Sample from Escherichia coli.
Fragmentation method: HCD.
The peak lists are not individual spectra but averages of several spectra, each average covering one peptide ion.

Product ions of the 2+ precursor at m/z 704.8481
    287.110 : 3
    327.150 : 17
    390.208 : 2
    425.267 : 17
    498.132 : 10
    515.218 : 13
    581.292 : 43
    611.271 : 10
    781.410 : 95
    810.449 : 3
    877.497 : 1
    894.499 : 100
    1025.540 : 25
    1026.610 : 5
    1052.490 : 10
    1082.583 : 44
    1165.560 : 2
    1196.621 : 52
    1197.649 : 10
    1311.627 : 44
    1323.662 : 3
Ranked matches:
1. PDNGMLSLGVSYR, 0.99
Modified residues: none | Formula: C60H97N17O20S | Monoisotopic mass: 1407.6816 Da | Share of listed intensity explained: 81% | From protein: Outer membrane protein A (ompA, P0A910) | Position in protein: 178-190 | Taxon: Escherichia coli | Residues whose order the peaks leave open: S7-L8, G9-R13
Peak identities: 894.499 [y8] | 781.410 [y7] | 1196.621 [y11] | 1082.583 [y10] | 1311.627 [y12] | 581.292 [y5] | 1025.540 [y9] | 611.271 [b6-NH3] | 877.497 [y8-NH3]